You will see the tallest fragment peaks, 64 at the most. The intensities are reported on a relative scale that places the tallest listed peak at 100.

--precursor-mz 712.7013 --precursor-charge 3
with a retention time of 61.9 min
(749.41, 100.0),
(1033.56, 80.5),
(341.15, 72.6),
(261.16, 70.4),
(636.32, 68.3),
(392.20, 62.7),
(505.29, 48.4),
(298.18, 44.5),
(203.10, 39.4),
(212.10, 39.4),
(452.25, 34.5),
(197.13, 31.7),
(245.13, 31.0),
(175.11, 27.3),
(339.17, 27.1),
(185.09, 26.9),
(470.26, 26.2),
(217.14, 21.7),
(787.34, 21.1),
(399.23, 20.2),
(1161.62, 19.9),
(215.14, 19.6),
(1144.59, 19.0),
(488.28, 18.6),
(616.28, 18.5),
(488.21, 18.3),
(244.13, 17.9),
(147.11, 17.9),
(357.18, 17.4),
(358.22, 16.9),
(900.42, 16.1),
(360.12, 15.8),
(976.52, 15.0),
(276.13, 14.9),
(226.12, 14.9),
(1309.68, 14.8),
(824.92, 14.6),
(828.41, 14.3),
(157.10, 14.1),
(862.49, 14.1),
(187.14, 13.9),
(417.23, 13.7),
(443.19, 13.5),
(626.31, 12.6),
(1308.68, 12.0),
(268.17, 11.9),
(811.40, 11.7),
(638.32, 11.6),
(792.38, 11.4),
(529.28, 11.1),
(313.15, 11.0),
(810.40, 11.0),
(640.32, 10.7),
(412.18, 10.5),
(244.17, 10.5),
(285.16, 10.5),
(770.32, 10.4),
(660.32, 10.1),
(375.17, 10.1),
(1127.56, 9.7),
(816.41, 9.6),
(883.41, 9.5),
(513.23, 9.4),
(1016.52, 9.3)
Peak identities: 147.11 = y1 +K | 261.16 = y2 +N | 392.20 = y3 +M | 505.29 = y4 +L | 636.32 = y5 +M | 749.41 = y6 +L | 862.49 = y7 +I | 1033.56 = y9 +GN | 1161.62 = y10 +Q | 1308.68 = y11 +F | 824.92 = y14^2 +PNE | 203.10 = b2 +TT | 417.23 = b4 +IT | 488.28 = b5 +A | 828.41 = b8 +PNE | 244.13 = y2-NH3 | 375.17 = y3-NH3 | 1016.52 = y9-NH3 | 1144.59 = y10-NH3 | 185.09 = b2-H2O | 298.18 = b3-H2O | 399.23 = b4-H2O | 470.26 = b5-H2O | 810.40 = b8-H2O | 175.11 = a2 | 187.14 = internal TI-CO | 197.13 = internal TI-H2O | 212.10 = internal PN | 215.14 = internal TI | 217.14 = internal LM-CO | 245.13 = internal LM | 276.13 = internal FQ | 285.16 = internal GNI | 341.15 = internal PNE | 358.22 = internal ILM | 412.18 = internal APNE | 616.28 = internal PNEFQ | 1309.68 = y11 13C
Putative peptide: TTITAPNEFQGNILMLMNK
ID confidence: 99%
Close rivals: n/a
PTMs: none | Chemical formula: C93H154N24O29S2 | Precursor error: +3.1 ppm | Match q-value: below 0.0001 | Protein match: Elongation factor G, mitochondrial (MEF1, A0A2H3FWJ0) | Location: 1200-1218 | Organism: Gibberella zeae

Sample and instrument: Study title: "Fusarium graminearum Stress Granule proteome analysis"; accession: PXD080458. Species sampled: Fusarium graminearum. Conditions of this sample: extract: stress granule-enriched fraction. Digestion: trypsin. MS used: Q Exactive.